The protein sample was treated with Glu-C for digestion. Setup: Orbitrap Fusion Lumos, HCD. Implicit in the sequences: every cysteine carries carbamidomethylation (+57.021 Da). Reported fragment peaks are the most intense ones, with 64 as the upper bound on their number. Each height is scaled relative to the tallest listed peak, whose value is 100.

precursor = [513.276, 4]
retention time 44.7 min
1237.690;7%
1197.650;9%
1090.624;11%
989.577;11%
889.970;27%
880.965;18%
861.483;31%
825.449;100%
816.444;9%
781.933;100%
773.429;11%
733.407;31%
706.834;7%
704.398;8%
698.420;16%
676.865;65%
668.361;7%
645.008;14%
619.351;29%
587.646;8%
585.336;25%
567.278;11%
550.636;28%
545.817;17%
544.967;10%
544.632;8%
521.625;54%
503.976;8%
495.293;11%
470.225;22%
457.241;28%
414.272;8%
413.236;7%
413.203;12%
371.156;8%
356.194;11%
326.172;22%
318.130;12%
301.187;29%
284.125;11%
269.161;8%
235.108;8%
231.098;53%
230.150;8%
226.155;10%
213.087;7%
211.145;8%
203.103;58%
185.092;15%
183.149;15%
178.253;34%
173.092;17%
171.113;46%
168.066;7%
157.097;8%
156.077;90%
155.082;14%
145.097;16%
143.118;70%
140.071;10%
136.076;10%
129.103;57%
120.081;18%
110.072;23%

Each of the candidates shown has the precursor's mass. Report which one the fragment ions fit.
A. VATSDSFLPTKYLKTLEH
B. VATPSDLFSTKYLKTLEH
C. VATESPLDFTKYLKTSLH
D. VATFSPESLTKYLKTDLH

It is C, VATESPLDFTKYLKTSLH. How many b and y ions match? 3 for A, 3 for B, 22 for C and 6 for D.

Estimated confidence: high, 99%
Fragment matches:
- immonium H, 110.072
- immonium F, 120.081
- immonium Y, 136.076
- a2, 143.118
- internal AT-CO, 145.097
- internal AT-H2O, 155.082
- y1, 156.077
- internal SP-CO, 157.097
- b2, 171.113
- internal AT, 173.092
- internal PL-CO, 183.149
- internal SP, 185.092
- internal TE-CO, 203.103
- internal PL, 211.145
- internal TE-H2O, 213.087
- internal TK, 230.150
- internal TE, 231.098
- y2, 269.161
- internal TES, 318.130
- internal PLD, 326.172
- y3, 356.194
- internal SPLD, 413.203
- y10+++, 413.236
- y4, 457.241
- b5-H2O, 470.225
- y8++, 495.293
- y13+++, 521.625
- y9++, 545.817
- y14+++, 550.636
- b6-H2O, 567.278
- y5, 585.336
- y10++, 619.351
- y11++, 676.865
- y6, 698.420
- y12++, 733.407
- y13++, 781.933
- y14-H2O++, 816.444
- y14++, 825.449
- y7, 861.483
- y15-H2O++, 880.965
- y15++, 889.970
- y8, 989.577
- y9, 1090.624
- y10, 1237.690